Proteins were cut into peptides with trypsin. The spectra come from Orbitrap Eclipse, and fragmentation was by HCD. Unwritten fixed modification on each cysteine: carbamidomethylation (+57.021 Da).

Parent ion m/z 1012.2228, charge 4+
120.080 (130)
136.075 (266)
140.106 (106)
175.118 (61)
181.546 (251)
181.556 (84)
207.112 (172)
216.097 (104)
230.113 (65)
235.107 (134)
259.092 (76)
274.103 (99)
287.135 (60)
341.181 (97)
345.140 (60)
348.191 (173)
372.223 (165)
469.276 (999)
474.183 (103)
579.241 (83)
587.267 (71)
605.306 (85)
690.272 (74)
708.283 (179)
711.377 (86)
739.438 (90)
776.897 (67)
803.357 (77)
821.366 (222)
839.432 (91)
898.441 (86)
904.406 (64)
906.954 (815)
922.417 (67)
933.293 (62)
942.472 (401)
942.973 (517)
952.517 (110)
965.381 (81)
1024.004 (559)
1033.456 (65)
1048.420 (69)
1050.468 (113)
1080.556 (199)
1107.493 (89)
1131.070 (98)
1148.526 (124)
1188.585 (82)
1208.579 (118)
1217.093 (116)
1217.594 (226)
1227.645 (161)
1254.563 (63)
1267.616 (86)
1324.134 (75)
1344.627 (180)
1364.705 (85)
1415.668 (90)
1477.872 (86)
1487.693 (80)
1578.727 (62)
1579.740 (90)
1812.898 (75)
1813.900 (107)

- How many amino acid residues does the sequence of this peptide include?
  It contains 35 residues.

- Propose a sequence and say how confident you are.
  AYSQEEITQGFEETGDTLYAPYSTHFQLQNQPPQK
Confidence: 99%

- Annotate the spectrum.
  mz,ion
372.223,y3+
469.276,y4+
711.377,y6+
839.432,y7+
952.517,y8+
1227.645,y10+
1364.705,y11+
776.897,y13++
1812.898,y15+
906.954,y15++
942.472,y16++
1024.004,y17++
1131.070,y19++
1188.585,y20++
1217.093,y21++
1267.616,y22++
235.107,b2+
579.241,b5+
708.283,b6+
821.366,b7+
922.417,b8+
1050.468,b9+
1107.493,b10+
1254.563,b11+
898.441,y15-NH3++
1208.579,y21-NH3++
690.272,b6-H2O+
803.357,b7-H2O+
904.406,b8-H2O+
207.112,a2+
216.097,int. SQ
230.113,int. TQ
259.092,int. EE
274.103,int. TGD
287.135,int. TQG
345.140,int. SQE
348.191,int. LYA
474.183,int. SQEE
120.080,immonium F
136.075,immonium Y
942.973,y16++ M+1
1217.594,y21++ M+1
1813.900,y15+ M+1

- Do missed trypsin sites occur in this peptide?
  None present.